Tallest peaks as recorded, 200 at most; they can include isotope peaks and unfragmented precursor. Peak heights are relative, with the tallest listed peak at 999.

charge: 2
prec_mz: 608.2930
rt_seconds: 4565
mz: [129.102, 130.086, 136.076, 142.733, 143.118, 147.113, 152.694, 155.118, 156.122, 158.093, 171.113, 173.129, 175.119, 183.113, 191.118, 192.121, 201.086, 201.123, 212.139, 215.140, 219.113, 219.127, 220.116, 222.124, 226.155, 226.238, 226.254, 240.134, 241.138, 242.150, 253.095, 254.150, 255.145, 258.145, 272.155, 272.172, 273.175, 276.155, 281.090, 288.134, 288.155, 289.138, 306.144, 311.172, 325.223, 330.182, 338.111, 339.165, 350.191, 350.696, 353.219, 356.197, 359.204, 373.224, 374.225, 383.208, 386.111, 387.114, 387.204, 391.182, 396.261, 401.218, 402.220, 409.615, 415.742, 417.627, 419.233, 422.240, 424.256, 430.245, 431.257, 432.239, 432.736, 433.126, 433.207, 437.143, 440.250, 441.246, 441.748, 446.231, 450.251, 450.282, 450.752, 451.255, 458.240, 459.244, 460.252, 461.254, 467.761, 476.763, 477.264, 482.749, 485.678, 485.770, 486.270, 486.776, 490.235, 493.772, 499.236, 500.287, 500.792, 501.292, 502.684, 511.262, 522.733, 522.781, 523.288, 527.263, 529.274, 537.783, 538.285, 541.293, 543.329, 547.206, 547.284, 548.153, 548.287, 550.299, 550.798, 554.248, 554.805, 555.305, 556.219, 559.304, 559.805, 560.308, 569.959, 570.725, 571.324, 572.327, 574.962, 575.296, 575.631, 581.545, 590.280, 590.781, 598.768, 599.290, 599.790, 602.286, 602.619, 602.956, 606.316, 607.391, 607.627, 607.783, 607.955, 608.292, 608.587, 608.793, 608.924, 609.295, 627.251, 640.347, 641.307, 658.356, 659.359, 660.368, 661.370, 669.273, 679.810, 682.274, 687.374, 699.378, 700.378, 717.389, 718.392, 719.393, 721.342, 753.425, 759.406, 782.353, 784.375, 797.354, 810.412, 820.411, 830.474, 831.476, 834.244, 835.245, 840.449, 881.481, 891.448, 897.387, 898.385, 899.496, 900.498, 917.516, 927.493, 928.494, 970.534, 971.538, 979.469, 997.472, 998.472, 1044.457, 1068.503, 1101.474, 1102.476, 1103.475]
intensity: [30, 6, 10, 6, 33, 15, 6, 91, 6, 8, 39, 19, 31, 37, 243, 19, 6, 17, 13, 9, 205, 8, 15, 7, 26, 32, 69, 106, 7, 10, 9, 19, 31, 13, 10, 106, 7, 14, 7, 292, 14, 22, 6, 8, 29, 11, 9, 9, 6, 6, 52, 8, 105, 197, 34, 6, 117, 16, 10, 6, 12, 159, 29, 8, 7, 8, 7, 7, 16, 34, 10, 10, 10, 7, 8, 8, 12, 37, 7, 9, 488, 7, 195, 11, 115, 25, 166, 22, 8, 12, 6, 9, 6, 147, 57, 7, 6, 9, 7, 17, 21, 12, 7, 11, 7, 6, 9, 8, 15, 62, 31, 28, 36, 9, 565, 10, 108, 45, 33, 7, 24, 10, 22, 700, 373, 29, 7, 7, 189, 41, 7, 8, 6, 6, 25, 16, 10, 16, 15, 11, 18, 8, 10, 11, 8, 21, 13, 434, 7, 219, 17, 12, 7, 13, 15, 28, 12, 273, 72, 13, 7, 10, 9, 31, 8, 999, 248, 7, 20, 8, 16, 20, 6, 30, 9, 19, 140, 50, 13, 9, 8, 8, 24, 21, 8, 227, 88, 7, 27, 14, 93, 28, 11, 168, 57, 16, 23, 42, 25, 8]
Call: FAS(+79.97)LGLSTSPR - very strong
Elemental formula: C50H83N14O19P | Calculated monoisotopic mass: 1214.5697 Da | Precursor mass error: +1.5 ppm | Intensity explained: 80%
Annotation: 175.119 = y1 +R | 272.172 = y2 +P | 359.204 = y3 +S | 460.252 = y4 +T | 547.284 = y5 +S | 660.368 = y6 +L | 717.389 = y7 +G | 830.474 = y8 +L | 415.742 = y8++ | 997.472 = y9 +S(+79.97) | 499.236 = y9++ | 1068.503 = y10 +A | 219.113 = b2 +FA | 386.111 = b3 +S(+79.97) | 556.219 = b5 +LG | 158.093 = y1-NH3 | 255.145 = y2-NH3 | 529.274 = y5-H2O | 699.378 = y7-H2O | 350.191 = y7-H2O++ | 899.496 = y9-H3PO4 | 979.469 = y9-H2O | 450.251 = y9-H3PO4++ | 490.235 = y9-H2O++ | 970.534 = y10-H3PO4 | 485.770 = y10-H3PO4++ | 288.134 = b3-H3PO4 | 401.218 = b4-H3PO4 | 458.240 = b5-H3PO4 | 571.324 = b6-H3PO4 | 658.356 = b7-H3PO4 | 759.406 = b8-H3PO4 | 191.118 = a2 | 559.304 = precursor-H3PO4++ | 599.290 = precursor-H2O++ | 608.292 = precursor++ | 143.118 = LG-CO internal | 171.113 = LG internal | 173.129 = LS-CO internal | 183.113 = LS-H2O internal | 201.123 = LS internal | 240.134 = GLS-H2O internal | 253.095 = S(+79.97)L-CO internal | 258.145 = GLS internal | 281.090 = S(+79.97)L internal | 338.111 = S(+79.97)LG internal | 192.121 = a2 iso1 | 220.116 = b2 iso1 | 241.138 = GLS-H2O internal iso1 | 273.175 = y2 iso1 | 289.138 = b3-H3PO4 iso1 | 387.114 = b3 iso1 | 402.220 = b4-H3PO4 iso1 | 450.752 = y9-H3PO4++ iso1 | 451.255 = y9-H3PO4++ iso2 | 459.244 = b5-H3PO4 iso1 | 461.254 = y4 iso1 | 486.270 = y10-H3PO4++ iso1 | 486.776 = y10-H3PO4++ iso2 | 548.287 = y5 iso1 | 559.805 = precursor-H3PO4++ iso1 | 560.308 = precursor-H3PO4++ iso2 | 572.327 = b6-H3PO4 iso1 | 599.790 = precursor-H2O++ iso1 | 608.793 = precursor++ iso1 | 609.295 = precursor++ iso2 | 659.359 = b7-H3PO4 iso1 | 661.370 = y6 iso1 | 700.378 = y7-H2O iso1 | 718.392 = y7 iso1 | 719.393 = y7 iso2 | 831.476 = y8 iso1 | 900.498 = y9-H3PO4 iso1 | 971.538 = y10-H3PO4 iso1 | 998.472 = y9 iso1

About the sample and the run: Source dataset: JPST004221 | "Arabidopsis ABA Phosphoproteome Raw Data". The sample material stems from Arabidopsis thaliana. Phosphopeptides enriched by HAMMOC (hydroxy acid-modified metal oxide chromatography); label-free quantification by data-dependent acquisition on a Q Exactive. Conditions of this sample: strain: Col-0; genotype: wild type; material: root; treatment: abscisic acid (ABA); dose: 50 µM; time: 0 min; extract: phosphopeptide enrichment (HAMMOC). The sample was digested using trypsin. Acquired on Q Exactive with HCD.